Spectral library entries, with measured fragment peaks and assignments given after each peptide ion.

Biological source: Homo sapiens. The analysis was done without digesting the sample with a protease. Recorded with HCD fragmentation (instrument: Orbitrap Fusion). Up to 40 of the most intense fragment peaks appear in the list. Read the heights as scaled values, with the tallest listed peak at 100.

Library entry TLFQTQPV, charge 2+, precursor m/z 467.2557
84.0442 13 Q-NH3 immonium
84.0806 3
86.0963 30 L/I immonium
87.0552 3
101.0708 11 Q immonium
118.0863 3 y1
120.0806 22 F immonium
129.1021 5
132.1017 5
143.1178 13
157.1335 4
165.1022 5
169.1335 6
171.1128 7
173.4802 3
185.1286 3
187.1441 33 a2
195.0764 2
212.1031 5 QT-H2O internal
213.0871 2
215.1391 100 b2
229.1183 2
230.1137 5 QT internal
242.1503 2
246.1450 2
276.1345 10 FQ internal
359.1722 4
362.2079 3 b3
444.2488 3 y4
458.7509 2
475.2513 2
490.2666 5 b4
505.2409 4 FQTQ internal
529.8299 2
573.3051 4 b5-H2O
591.3166 3 b5
674.3871 2
701.3621 9 b6-H2O
719.3723 18 b6
751.4353 5
Match confidence: secure

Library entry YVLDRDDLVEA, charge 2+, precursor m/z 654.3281
90.0548 6 y1
102.0548 7 E immonium
129.1022 8
136.0756 36 Y immonium
155.0815 4
173.4805 5
201.0871 58 y2-H2O
201.1234 5 LD-CO internal
219.0977 26 y2
229.1185 8 LD internal
235.1443 29 a2
263.1393 16 b2
318.1663 5 y3
370.1364 3
387.1627 5 DRD internal
481.7509 3
531.2862 3
545.2834 9 b9++
560.2701 3
595.8066 5
609.8046 55 b10++
615.2744 15
645.3229 5 prec-H2O++
714.3427 4
728.3580 6
762.3811 7 b6
805.4201 10
827.4254 7
877.4053 68 b7
891.4206 3
926.4951 3
932.4331 5 y8
956.4688 12
962.4926 4 a8
990.4888 61 b8
1045.5155 30 y9
1061.5621 22 a9
1089.5569 100 b9
1119.5306 4
1218.5990 4 b10
Match confidence: secure